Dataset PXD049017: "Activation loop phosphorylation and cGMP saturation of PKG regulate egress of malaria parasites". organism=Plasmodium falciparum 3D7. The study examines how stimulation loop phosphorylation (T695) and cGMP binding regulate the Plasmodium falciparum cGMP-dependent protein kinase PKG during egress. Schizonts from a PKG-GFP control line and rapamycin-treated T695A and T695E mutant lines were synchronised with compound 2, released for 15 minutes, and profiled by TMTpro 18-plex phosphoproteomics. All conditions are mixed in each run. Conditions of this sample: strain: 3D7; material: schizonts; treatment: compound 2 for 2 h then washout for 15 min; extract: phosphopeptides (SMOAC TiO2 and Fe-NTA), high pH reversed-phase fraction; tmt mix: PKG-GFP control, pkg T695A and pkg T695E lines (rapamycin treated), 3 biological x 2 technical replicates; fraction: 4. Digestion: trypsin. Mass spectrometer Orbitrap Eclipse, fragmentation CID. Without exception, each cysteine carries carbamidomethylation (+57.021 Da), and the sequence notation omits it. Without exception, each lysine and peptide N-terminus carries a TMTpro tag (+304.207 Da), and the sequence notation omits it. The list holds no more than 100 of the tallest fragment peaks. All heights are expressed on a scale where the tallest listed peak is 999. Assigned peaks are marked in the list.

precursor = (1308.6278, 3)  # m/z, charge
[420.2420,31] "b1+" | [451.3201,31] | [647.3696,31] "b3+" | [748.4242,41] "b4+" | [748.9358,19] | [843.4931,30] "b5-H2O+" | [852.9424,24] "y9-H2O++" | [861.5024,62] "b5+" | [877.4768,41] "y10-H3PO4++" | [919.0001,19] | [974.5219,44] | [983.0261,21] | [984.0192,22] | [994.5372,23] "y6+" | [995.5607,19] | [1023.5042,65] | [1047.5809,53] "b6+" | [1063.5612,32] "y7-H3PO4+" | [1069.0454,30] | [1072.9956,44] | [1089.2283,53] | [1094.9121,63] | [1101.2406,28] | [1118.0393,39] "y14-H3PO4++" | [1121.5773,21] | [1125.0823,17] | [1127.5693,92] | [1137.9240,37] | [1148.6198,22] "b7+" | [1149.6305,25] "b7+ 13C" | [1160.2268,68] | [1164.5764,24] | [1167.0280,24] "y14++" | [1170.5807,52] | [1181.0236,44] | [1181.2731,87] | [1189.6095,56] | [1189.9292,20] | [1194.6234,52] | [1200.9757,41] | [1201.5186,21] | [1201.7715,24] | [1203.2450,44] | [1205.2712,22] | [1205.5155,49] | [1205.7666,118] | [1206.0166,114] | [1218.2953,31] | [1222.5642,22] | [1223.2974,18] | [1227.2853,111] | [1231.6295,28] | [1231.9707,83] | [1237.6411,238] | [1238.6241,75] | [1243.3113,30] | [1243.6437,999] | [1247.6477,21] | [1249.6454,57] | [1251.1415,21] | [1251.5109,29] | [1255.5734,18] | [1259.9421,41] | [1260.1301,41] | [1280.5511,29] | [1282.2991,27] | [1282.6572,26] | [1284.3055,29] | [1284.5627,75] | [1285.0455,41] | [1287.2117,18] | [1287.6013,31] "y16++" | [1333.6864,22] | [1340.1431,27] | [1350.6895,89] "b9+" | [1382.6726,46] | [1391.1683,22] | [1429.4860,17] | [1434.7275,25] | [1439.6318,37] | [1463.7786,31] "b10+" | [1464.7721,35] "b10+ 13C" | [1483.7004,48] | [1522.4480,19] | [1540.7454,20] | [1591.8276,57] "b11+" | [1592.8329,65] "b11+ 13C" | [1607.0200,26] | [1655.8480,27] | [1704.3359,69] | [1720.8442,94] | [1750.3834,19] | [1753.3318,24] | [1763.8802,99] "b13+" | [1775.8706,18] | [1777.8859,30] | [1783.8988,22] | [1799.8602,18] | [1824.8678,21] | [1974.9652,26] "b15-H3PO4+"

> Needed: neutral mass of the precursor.
3922.862 Da = 3 × (m/z − 1.00728).

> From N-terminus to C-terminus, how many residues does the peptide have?
Its length is 25 residues.

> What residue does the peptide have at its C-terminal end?
Glutamate, symbol E.

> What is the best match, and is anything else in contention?
1. DNLTLWTSDLQGDQT[Phospho]EEKS[Phospho]KDEGLE [99%]